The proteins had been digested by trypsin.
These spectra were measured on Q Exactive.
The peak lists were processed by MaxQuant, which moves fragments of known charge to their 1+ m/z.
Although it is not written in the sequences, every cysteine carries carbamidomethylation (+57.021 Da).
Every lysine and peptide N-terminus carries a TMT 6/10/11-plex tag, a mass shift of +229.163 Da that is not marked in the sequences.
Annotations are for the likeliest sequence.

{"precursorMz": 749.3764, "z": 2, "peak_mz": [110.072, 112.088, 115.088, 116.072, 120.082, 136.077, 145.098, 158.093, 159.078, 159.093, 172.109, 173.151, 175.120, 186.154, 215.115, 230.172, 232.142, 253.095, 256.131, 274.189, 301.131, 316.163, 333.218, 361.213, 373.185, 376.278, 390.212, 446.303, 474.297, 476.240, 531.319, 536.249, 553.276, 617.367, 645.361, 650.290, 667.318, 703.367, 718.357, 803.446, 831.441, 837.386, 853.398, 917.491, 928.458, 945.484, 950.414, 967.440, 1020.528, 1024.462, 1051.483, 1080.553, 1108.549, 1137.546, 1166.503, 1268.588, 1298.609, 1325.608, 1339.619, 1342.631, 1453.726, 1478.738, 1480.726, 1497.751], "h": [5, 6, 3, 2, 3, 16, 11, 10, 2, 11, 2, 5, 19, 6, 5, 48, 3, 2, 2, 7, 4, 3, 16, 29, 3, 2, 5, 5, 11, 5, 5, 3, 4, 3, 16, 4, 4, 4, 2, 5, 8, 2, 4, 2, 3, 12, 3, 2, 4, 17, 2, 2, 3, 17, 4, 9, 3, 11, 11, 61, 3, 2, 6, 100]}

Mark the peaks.
1497.751: parent+
230.172: cleaved tag
361.213: b1+
175.120: y1+
1137.546: y10+
1024.462: y9+
333.218: a1+
645.361: b4+
136.077: Y immonium
945.484: b6+
474.297: b2+
159.093: W immonium
158.093: y1-NH3+
831.441: b5+
112.088: R-NH3 immonium
531.319: b3+
390.212: y4+
215.115: y2-NH3+
803.446: a5+
446.303: a2+
650.290: y6-NH3+
667.318: y6+
301.131: int NW
853.398: y7+
553.276: y5+
373.185: y4-NH3+
617.367: a4+
232.142: y2+
928.458: b6-NH3+
316.163: y3-NH3+
536.249: y5-NH3+
1108.549: b7+
950.414: y8-NH3+
967.440: y8+
159.078: int GT
917.491: a6+
1080.553: a7+

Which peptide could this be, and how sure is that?
MIGNWNYGTGR (99%)

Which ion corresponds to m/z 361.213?
For m/z 361.213, the assignment is b1+: the first residue (M), charge 1+.